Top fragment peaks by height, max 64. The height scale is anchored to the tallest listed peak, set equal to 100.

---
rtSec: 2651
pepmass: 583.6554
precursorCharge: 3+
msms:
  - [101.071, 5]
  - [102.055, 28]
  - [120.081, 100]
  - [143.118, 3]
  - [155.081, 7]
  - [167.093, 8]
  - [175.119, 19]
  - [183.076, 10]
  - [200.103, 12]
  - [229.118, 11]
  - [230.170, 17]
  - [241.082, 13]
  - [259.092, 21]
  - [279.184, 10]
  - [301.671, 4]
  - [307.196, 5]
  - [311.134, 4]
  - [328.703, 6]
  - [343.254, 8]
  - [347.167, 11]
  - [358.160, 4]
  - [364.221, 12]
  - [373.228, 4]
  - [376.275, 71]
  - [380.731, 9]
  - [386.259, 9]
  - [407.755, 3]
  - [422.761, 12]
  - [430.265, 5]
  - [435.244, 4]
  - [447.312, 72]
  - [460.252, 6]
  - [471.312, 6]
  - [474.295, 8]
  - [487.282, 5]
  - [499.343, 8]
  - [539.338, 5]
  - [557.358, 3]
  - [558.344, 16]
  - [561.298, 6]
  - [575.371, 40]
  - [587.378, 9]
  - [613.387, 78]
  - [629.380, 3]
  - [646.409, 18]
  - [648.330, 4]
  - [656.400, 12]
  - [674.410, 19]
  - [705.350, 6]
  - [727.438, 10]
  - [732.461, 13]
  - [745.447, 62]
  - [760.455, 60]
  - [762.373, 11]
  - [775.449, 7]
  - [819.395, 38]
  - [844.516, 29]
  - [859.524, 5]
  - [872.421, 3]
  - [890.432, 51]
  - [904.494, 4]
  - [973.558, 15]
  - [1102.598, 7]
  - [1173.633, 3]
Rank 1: [TMT6plex]-GVLNFVAGGGSTLGDR
Confidence: 99%
Formula: C73[13C]4H126N21[15N]O24; Mass error: +1.4 ppm; Matched intensity: 41%; Cleavages seen: 13 of 15; Residues the ladder does not order: G1-V2, G14-D15
Ions assigned: 120.081: F immonium, 175.119: y1, 230.170: whole tag, 347.167: y3, 386.259: b2, 460.252: y4, 499.343: b3, 561.298: y5, 613.387: b4, 648.330: y6, 705.350: y7, 732.461: a5, 760.455: b5, 762.373: y8, 819.395: y9, 859.524: b6, 872.421: y10-18, 890.432: y10
Another precursor seems to contribute: [TMT6plex]-IMLSAVEEAQAK[TMT6plex] [z=3] - 376.275: y1, 447.312: y2, 474.295: b2, 575.371: y3, 587.378: b3, 646.409: y4, 674.410: b4, 745.447: b5, 775.449: y5, 844.516: b6, 904.494: y6, 973.558: b7, 1102.598: b8, 1173.633: b9

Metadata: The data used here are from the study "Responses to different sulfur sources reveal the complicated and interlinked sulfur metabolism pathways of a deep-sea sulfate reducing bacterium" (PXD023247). Source organism: Oceanidesulfovibrio marinus. Proteins were cut into peptides with trypsin. Spectra from Q Exactive Plus, fragmentation method HCD.